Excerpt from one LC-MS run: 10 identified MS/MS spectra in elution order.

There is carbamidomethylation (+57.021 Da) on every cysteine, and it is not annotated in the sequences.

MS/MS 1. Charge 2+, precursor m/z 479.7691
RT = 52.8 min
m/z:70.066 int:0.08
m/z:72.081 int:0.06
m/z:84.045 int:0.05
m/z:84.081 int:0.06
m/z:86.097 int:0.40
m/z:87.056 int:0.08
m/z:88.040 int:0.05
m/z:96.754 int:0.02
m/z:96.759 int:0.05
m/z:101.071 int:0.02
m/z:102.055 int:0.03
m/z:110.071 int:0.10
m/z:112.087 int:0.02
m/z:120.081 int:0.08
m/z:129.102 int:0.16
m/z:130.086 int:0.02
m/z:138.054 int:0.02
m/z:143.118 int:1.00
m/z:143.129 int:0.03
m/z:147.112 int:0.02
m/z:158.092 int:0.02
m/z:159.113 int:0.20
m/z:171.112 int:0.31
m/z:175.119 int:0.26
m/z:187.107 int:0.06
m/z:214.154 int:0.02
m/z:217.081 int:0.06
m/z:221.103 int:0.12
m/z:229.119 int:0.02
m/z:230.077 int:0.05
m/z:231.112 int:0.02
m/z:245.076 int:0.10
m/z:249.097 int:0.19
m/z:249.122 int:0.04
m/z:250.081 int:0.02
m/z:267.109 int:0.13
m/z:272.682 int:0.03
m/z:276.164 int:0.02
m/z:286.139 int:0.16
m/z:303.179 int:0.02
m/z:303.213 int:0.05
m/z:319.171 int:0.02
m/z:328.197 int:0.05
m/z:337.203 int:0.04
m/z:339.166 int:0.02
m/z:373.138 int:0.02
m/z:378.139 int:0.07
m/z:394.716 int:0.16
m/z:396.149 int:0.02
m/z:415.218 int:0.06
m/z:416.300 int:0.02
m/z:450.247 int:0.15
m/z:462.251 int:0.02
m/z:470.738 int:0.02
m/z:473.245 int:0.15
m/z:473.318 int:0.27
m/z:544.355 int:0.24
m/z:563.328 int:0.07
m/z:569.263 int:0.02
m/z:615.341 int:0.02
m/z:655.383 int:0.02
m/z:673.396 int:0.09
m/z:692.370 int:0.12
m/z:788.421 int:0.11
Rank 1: GLDEAGLKR, near certain
Calculated mass: 957.5243 Da
Precursor error: -0.7 ppm
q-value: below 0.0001
Peaks accounted for:
175.119 → y1
303.213 → y2
416.300 → y3
473.318 → y4
544.355 → y5
272.682 → y5²⁺
673.396 → y6
337.203 → y6²⁺
788.421 → y7
394.716 → y7²⁺
171.112 → b2
286.139 → b3
158.092 → y1-NH3
655.383 → y6-H2O
328.197 → y6-H2O²⁺
143.118 → a2
217.081 → internal DE-CO
229.119 → internal LD
245.076 → internal DE
84.045 → immonium E-H2O
84.081 → immonium K-NH3
86.097 → immonium L/I
88.040 → immonium D
102.055 → immonium E
112.087 → immonium R-NH3

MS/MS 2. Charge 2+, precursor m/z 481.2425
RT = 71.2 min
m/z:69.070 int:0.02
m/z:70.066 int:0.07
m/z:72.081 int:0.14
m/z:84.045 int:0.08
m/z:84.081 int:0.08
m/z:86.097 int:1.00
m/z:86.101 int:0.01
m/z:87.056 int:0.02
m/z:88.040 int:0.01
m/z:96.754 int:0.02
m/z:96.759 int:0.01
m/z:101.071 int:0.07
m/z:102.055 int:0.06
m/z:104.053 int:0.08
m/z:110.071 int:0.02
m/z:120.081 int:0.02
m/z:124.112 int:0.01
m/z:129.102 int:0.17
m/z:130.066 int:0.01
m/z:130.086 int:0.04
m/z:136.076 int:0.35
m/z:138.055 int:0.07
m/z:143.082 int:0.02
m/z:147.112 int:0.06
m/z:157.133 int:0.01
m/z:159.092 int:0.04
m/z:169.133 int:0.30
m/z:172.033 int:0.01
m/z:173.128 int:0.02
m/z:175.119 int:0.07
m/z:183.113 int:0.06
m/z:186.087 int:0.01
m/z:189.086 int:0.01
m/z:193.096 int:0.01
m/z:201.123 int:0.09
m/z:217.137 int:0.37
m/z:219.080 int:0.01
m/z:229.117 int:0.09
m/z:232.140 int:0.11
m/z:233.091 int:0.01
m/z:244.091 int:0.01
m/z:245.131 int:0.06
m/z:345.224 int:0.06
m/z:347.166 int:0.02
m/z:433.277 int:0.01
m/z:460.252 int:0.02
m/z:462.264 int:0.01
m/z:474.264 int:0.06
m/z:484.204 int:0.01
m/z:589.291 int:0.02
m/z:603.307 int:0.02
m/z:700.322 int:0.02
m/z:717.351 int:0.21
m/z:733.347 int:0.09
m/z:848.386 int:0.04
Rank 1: IMNEEGLR, near certain
Calculated mass: 960.4699 Da
Precursor error: +0.6 ppm
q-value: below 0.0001
Peaks accounted for:
175.119 → y1
345.224 → y3
474.264 → y4
603.307 → y5
717.351 → y6
848.386 → y7
245.131 → b2
700.322 → y6-NH3
217.137 → a2
244.091 → internal NE
84.045 → immonium E-H2O
86.097 → immonium L/I
87.056 → immonium N
102.055 → immonium E
104.053 → immonium M
Another precursor seems to contribute: LDGSELDGR (2+, m/z 481.23): b2 229.117, y2 232.140, y3 347.166, y4 460.252, y5 589.291, y7 733.347

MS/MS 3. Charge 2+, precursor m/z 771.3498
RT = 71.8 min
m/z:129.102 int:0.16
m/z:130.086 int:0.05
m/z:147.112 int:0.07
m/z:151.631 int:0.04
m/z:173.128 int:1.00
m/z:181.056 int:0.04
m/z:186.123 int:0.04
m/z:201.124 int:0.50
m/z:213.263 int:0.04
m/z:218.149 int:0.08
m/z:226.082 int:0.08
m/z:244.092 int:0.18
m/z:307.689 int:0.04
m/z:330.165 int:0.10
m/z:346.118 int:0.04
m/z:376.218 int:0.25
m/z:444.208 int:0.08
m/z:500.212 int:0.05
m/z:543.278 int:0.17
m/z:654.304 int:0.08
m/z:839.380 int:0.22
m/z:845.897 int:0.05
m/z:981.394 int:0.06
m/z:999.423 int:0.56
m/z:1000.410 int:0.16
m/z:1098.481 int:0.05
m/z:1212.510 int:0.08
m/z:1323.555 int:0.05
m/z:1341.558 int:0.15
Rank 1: TVENVCGQYDGTAK, near certain
Calculated mass: 1540.6828 Da
Precursor error: +1.5 ppm
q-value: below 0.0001
Peaks accounted for:
147.112 → y1
218.149 → y2
376.218 → y4
654.304 → y6
839.380 → y8
999.423 → y9
500.212 → y9²⁺
1098.481 → y10
1212.510 → y11
1341.558 → y12
201.124 → b2
330.165 → b3
444.208 → b4
543.278 → b5
129.102 → y1-H2O
130.086 → y1-NH3
981.394 → y9-H2O
1323.555 → y12-H2O
173.128 → a2
226.082 → internal EN-H2O
244.092 → internal EN
346.118 → internal CGQ

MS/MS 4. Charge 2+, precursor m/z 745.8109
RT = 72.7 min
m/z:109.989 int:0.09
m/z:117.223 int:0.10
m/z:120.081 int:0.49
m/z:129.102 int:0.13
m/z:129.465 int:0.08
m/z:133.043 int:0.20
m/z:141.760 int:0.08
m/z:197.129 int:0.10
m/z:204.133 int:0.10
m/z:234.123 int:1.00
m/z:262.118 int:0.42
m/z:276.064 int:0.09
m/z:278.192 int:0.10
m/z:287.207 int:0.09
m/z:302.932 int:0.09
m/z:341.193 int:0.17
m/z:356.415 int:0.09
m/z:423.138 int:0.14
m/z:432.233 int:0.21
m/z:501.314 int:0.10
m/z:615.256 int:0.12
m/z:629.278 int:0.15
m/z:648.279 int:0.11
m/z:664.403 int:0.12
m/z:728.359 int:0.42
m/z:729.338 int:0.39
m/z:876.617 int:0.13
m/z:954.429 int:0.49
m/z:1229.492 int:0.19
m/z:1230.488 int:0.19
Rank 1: NFCDPDLCQHGK, very likely
Calculated mass: 1489.6078 Da
Precursor error: -0.4 ppm
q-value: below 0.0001
Peaks accounted for:
204.133 → y2
341.193 → y3
629.278 → y5
954.429 → y8
1229.492 → y10
615.256 → y10²⁺
262.118 → b2
129.102 → y1-H2O
234.123 → a2
276.064 → internal CD
120.081 → immonium F
133.043 → immonium C(cam)
1230.488 → y10 M+1

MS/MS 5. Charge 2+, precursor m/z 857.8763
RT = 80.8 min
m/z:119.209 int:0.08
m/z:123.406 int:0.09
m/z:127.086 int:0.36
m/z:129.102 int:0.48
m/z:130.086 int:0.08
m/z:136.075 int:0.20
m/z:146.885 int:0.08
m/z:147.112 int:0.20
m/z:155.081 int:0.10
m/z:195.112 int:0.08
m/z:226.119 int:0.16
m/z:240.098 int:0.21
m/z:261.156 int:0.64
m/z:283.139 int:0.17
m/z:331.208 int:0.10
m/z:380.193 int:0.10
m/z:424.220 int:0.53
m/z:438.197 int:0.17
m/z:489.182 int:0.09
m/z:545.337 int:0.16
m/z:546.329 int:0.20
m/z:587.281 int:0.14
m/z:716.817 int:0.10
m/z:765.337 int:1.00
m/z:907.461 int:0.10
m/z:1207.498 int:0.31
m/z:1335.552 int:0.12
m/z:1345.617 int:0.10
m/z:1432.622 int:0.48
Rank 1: AGGPPQDYNNNYYNK, near certain
Calculated mass: 1713.7383 Da
Precursor error: -0.2 ppm
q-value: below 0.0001
Peaks accounted for:
147.112 → y1
261.156 → y2
424.220 → y3
587.281 → y4
1207.498 → y9
1335.552 → y10
1432.622 → y11
716.817 → y11²⁺
765.337 → y12²⁺
283.139 → b4
380.193 → b5
129.102 → y1-H2O
130.086 → y1-NH3
127.086 → internal GP-CO
155.081 → internal GP
195.112 → internal PP
226.119 → internal PQ
438.197 → internal PPQD
136.075 → immonium Y

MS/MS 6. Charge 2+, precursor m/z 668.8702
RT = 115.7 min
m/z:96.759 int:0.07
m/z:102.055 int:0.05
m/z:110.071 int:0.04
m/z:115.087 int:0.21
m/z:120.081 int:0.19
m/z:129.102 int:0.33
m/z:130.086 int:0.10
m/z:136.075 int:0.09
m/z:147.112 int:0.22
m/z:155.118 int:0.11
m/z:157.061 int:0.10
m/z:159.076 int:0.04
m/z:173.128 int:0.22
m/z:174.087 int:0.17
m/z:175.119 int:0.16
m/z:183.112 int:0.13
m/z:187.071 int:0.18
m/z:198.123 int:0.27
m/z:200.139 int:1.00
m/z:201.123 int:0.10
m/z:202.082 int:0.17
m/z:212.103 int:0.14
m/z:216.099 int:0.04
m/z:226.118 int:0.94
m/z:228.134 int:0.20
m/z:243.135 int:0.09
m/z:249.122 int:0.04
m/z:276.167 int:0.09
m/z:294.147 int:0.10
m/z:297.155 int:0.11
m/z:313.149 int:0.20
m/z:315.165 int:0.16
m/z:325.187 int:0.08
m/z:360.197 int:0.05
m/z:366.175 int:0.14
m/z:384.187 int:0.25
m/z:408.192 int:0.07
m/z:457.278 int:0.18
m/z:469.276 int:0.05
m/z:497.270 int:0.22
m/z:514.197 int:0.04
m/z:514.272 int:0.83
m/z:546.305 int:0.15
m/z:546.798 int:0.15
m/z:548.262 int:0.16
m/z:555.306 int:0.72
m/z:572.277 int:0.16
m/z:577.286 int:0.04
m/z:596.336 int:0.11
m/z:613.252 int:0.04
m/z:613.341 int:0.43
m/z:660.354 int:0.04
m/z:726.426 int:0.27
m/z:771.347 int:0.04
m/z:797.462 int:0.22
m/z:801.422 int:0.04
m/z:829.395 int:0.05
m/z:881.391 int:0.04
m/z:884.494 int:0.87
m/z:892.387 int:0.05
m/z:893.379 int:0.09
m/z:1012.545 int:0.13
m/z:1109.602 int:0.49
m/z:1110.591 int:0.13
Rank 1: NIPQSAIVPNQR, near certain
Calculated mass: 1335.7259 Da
Precursor error: -0.0 ppm
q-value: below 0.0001
Peaks accounted for:
175.119 → y1
514.272 → y4
613.341 → y5
726.426 → y6
797.462 → y7
884.494 → y8
1012.545 → y9
1109.602 → y10
555.306 → y10²⁺
228.134 → b2
325.187 → b3
546.305 → y10-H2O²⁺
546.798 → y10-NH3²⁺
200.139 → a2
660.354 → prec-NH3²⁺
159.076 → internal SA
198.123 → internal PQ-CO
212.103 → internal PN
216.099 → internal QS
226.118 → internal PQ
313.149 → internal PQS
384.187 → internal PQSA
497.270 → internal PQSAI
596.336 → internal PQSAIV

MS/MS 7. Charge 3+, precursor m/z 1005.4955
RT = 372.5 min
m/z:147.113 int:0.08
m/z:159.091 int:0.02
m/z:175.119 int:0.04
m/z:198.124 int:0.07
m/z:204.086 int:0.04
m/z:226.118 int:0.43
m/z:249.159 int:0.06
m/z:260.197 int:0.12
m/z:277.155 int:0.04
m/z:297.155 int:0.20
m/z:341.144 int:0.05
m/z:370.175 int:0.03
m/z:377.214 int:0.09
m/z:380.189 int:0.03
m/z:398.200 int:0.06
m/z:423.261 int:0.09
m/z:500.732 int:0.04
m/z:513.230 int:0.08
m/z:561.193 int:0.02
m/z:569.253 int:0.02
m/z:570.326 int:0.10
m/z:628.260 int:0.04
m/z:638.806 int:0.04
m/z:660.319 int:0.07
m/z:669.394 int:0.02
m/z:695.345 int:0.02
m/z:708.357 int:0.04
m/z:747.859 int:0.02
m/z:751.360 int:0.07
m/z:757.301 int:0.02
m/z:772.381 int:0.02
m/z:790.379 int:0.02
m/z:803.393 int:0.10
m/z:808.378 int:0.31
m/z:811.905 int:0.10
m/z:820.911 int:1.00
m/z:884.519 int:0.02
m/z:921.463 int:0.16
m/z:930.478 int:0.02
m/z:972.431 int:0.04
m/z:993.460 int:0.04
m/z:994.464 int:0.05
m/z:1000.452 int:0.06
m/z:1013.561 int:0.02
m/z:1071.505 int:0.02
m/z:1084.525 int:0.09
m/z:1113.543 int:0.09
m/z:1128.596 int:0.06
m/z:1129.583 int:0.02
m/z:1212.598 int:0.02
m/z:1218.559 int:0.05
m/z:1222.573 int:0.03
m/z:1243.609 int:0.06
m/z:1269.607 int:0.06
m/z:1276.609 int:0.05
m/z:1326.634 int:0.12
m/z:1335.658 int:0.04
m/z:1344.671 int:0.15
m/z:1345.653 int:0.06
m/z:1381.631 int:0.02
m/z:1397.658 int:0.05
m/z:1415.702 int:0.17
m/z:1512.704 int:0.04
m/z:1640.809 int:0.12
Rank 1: SDTKLDPDQIYLLDAGGQYLGGTTDTTR, near certain
Calculated mass: 3013.4516 Da
Precursor error: +4.3 ppm
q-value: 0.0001
Peaks accounted for:
175.119 → y1
377.214 → y3
751.360 → y7
808.378 → y8
921.463 → y9
1084.525 → y10
1269.607 → y12
1326.634 → y13
1397.658 → y14
1512.704 → y15
660.319 → b6
1000.452 → b9
500.732 → b9²⁺
1113.543 → b10
1276.609 → b11
638.806 → b11²⁺
695.345 → b12²⁺
341.144 → internal PDQ

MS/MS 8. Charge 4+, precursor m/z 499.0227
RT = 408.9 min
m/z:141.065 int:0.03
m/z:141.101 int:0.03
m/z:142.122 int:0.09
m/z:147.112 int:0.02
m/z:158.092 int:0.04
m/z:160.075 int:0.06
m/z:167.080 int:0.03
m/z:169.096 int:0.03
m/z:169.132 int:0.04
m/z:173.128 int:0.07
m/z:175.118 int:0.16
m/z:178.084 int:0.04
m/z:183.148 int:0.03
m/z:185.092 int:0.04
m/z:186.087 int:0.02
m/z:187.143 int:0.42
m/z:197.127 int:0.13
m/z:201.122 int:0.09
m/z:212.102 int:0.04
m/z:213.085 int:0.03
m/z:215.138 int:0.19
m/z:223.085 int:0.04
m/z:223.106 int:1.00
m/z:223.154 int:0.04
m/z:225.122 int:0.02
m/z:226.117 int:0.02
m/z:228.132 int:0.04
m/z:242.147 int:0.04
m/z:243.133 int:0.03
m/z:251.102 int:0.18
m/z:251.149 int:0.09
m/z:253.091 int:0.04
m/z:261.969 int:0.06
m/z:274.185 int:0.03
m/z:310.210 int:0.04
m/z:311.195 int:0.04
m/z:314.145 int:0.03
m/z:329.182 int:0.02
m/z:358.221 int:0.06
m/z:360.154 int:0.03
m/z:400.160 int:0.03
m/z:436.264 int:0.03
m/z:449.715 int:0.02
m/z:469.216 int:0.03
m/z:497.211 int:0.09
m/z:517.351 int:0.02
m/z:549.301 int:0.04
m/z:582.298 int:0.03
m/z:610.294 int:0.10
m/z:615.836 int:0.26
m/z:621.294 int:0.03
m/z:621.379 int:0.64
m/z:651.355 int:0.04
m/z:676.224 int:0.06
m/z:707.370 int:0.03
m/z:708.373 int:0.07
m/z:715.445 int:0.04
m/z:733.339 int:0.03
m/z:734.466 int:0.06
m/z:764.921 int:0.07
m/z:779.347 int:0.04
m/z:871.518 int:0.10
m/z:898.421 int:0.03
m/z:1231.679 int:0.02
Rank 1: SYLTLNAPFDHIPLHVR, near certain
Calculated mass: 1992.0581 Da
Precursor error: +1.8 ppm
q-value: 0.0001
Peaks accounted for:
175.118 → y1
274.185 → y2
621.379 → y5
311.195 → y5²⁺
734.466 → y6
871.518 → y7
436.264 → y7²⁺
615.836 → y10²⁺
651.355 → y11²⁺
708.373 → y12²⁺
764.921 → y13²⁺
251.102 → b2
158.092 → y1-NH3
621.294 → b11-H2O²⁺
223.106 → a2
141.101 → internal AP-CO
169.096 → internal AP
186.087 → internal NA
187.143 → internal LT-CO
197.127 → internal LT-H2O
215.138 → internal LT
223.154 → internal HI-CO
228.132 → internal LN
251.149 → internal HI
253.091 → internal DH
329.182 → internal TLN
360.154 → internal PFD
400.160 → internal FDH
497.211 → internal PFDH
610.294 → internal PFDHI

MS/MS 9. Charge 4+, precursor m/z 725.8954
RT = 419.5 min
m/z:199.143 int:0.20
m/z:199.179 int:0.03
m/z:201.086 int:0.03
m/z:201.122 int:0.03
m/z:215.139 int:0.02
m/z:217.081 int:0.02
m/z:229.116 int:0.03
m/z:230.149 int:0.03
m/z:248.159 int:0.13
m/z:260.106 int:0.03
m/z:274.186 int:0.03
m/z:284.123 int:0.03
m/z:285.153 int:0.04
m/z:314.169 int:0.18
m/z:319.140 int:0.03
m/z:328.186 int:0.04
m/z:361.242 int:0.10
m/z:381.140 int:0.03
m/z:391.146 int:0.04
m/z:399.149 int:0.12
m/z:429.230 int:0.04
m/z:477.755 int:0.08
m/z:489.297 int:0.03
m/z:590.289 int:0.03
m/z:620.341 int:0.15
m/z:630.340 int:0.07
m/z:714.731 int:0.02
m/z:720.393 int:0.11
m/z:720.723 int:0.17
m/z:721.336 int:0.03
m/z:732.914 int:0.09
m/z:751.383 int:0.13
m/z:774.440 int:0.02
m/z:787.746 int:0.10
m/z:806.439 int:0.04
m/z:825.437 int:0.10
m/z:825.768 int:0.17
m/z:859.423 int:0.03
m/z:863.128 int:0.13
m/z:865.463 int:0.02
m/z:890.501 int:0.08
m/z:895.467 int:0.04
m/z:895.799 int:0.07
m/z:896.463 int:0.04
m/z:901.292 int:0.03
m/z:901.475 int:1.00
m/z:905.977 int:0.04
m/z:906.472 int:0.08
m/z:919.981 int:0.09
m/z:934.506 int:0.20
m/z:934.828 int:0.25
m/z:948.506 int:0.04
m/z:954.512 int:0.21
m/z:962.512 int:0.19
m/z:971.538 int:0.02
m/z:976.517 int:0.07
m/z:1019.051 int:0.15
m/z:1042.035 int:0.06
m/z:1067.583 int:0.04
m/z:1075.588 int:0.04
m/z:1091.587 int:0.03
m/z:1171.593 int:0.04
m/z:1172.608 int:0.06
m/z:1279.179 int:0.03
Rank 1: VVDLLSDEREVVRNEGLLLMMQLTK, near certain
Calculated mass: 2899.5511 Da
Precursor error: +0.5 ppm
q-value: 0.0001
Peaks accounted for:
248.159 → y2
361.242 → y3
489.297 → y4
620.341 → y5
751.383 → y6
720.393 → y18³⁺
787.746 → y20³⁺
825.437 → y21³⁺
863.128 → y22³⁺
901.475 → y23³⁺
934.506 → y24³⁺
199.143 → b2
314.169 → b3
905.977 → b16²⁺
962.512 → b17²⁺
1019.051 → b18²⁺
1075.588 → b19²⁺
230.149 → y2-H2O
630.340 → y11-NH3²⁺
1172.608 → y20-NH3²⁺
201.122 → internal LS
215.139 → internal LT
229.116 → internal DL
260.106 → internal MQ
328.186 → internal VDL
391.146 → internal MMQ
429.230 → internal DLLS
720.723 → y18³⁺ M+1
825.768 → y21³⁺ M+1
906.472 → b16²⁺ M+1

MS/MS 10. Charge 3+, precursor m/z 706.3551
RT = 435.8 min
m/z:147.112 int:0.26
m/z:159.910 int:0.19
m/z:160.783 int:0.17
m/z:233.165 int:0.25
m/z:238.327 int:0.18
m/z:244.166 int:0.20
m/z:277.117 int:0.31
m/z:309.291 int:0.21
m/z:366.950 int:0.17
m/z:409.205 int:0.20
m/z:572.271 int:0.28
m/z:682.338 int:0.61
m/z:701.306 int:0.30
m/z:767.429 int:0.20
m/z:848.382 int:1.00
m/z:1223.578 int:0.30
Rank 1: LPEDLNLVDFIFEYFDK, very likely
Calculated mass: 2116.0405 Da
Precursor error: +1.4 ppm
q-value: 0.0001
Peaks accounted for:
147.112 → y1
409.205 → y3
572.271 → y4
701.306 → y5
848.382 → y6
682.338 → b6
277.117 → internal FE

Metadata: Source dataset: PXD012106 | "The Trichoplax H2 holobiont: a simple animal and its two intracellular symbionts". The sample is from Trichoplax sp. H2. Conditions of this sample: material: whole animals. Enzymatic digestion was performed using trypsin. Fragmentation was carried out by HCD, with Q Exactive as the instrument.